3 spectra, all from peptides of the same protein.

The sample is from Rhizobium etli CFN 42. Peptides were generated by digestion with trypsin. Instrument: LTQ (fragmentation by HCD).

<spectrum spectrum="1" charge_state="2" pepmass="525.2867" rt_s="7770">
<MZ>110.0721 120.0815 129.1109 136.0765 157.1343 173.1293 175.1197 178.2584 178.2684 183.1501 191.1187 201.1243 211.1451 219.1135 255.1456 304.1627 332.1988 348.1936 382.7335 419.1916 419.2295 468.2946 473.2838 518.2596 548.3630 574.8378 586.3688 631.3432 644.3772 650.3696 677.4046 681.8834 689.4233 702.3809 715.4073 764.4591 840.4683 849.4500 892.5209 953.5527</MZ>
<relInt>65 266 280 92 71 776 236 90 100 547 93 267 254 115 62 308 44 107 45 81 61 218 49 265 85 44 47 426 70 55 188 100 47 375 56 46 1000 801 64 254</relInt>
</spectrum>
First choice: SIFALVDER
Est. probability: 0.99
Peak annotations: 849.4500 (y7), 173.1293 (a2), 631.3432 (y5), 702.3809 (y6), 304.1627 (y2), 201.1243 (b2), 120.0815 (F immonium), 518.2596 (y4), 175.1197 (y1), 219.1135 (int(FA)), 348.1936 (b3), 191.1187 (int(FA-CO)), 419.1916 (y3), 419.2295 (b4), 332.1988 (int(IFA))

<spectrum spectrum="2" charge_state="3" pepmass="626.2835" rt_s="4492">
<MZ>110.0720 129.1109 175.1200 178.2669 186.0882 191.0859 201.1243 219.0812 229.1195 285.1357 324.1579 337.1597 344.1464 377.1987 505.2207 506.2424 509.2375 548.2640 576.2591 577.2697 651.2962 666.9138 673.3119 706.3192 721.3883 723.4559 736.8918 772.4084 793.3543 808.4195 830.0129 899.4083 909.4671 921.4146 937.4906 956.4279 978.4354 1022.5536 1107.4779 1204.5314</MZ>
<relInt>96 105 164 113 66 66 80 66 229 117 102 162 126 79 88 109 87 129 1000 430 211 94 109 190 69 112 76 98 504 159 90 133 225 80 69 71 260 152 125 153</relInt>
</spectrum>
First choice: HFGYAPPEGQSEAEMAR
Est. probability: 0.99
Peak annotations: 576.2591 (b5), 793.3543 (y7), 978.4354 (y9), 651.2962 (y12++), 706.3192 (y6), 175.1200 (y1), 337.1597 (b6++), 1204.5314 (y11), 899.4083 (b8), 548.2640 (a5), 1107.4779 (y10), 285.1357 (b2), 506.2424 (y4), 673.3119 (b6), 324.1579 (int(PPE)), 110.0720 (H immonium), 505.2207 (b4), 509.2375 (int(PPEGQ)), 921.4146 (y8), 377.1987 (y3), 956.4279 (b9), 186.0882 (int(GQ))

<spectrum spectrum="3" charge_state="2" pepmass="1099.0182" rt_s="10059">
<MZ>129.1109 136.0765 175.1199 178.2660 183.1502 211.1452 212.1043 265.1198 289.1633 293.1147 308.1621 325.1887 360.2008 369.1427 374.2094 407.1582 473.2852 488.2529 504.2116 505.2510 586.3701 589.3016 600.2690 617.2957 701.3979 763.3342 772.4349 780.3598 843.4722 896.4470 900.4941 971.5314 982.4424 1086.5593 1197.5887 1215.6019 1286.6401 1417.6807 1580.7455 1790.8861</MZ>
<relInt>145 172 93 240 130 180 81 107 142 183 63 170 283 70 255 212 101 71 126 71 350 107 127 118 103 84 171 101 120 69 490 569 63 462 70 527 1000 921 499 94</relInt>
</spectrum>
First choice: YENPLYMAEDAGAADLIAGGR
Est. probability: 0.99
Peak annotations: 1286.6401 (y14), 1417.6807 (y15), 971.5314 (y11), 1215.6019 (y13), 1580.7455 (y16), 900.4941 (y10), 1086.5593 (y12), 586.3701 (y6), 360.2008 (y4), 374.2094 (int(PLY)), 407.1582 (b3), 293.1147 (b2), 211.1452 (int(PL)), 136.0765 (Y immonium), 772.4349 (y8), 325.1887 (int(NPL)), 289.1633 (y3), 183.1502 (int(PL-CO)), 600.2690 (b5-NH3), 504.2116 (b4), 843.4722 (y9), 617.2957 (b5), 265.1198 (a2), 589.3016 (a5), 701.3979 (y7), 473.2852 (y5), 780.3598 (b6), 1790.8861 (y18), 175.1199 (y1), 763.3342 (b6-NH3), 212.1043 (int(NP)), 488.2529 (int(NPLY)), 505.2510 (int(PLYM)), 1197.5887 (y13-H2O), 982.4424 (b8)

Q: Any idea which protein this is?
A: Probable alkanal monooxygenase (Bacterial liciferase alpha chain) like protein (RHE_CH02675, Q2K6U0).

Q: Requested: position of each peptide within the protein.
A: YENPLYMAEDAGAADLIAGGR (84-104), HFGYAPPEGQSEAEMAR (123-139), SIFALVDER (248-256).

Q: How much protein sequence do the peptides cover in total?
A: Covered: 47 of 340 residues = 14%.